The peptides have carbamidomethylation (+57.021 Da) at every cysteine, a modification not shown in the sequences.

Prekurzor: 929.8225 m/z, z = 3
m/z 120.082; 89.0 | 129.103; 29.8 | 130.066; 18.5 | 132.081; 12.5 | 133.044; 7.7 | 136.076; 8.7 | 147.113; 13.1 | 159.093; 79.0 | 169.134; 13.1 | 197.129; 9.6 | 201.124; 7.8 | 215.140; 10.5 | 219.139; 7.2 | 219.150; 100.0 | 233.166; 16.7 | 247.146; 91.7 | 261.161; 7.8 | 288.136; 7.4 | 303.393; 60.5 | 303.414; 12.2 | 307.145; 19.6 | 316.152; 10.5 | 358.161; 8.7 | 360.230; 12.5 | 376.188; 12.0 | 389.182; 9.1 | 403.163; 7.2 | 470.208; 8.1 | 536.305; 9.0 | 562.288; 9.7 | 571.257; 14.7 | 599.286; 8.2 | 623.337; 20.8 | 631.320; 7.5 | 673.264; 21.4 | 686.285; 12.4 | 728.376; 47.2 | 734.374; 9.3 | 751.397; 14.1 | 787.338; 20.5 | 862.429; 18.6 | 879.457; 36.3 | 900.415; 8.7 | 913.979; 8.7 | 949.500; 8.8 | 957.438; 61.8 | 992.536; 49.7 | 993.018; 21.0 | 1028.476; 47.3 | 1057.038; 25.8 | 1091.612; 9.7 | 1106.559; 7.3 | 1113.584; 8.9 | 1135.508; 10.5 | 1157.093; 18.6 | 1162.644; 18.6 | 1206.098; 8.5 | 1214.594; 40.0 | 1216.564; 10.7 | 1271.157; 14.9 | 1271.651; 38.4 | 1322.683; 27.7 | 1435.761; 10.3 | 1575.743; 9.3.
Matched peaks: 147.11 = y1, 536.31 = y5, 623.34 = y6, 751.40 = y7, 879.46 = y8, 992.54 = y9, 1091.61 = y10, 1162.64 = y11, 1322.68 = y12, 1435.76 = y13, 1057.04 = y19++, 1113.58 = y20++, 1157.09 = y21++, 1214.59 = y22++, 1271.16 = y23++, 247.15 = b2, 360.23 = b3, 562.29 = b5, 129.10 = y1-H2O, 734.37 = y7-NH3, 862.43 = y8-NH3, 1206.10 = y22-NH3++, 219.15 = a2, 201.12 = SL internal, 233.17 = FI-CO internal, 261.16 = FI internal, 316.15 = IDS internal, 376.19 = FID internal, 120.08 = immonium F, 133.04 = immonium C(cam), 1271.65 = y23++ 13C
What it could be:
1. VFIDSLESAFDKICAVIQQSSSSKK, fairly high, 90%
Mods: only the fixed ones
Molecular formula: C122H199N31O41S
Theoretical neutral mass: 2786.4160 Da
Explained intensity: 56%
Cleavages seen: 15 of 24
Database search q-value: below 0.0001
Protein match: SD01848p (CPT2, Q8MQY1)
Residues: 672-696
Organism: Drosophila melanogaster
Measured neutral mass: 2786.446 Da

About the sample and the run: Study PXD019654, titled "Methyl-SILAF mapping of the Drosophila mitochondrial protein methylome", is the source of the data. Sample from Drosophila melanogaster. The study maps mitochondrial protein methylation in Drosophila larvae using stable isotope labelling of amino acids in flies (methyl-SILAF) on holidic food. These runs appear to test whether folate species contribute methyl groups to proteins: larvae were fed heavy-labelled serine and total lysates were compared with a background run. Cleavage enzyme: trypsin. Fragmentation: HCD.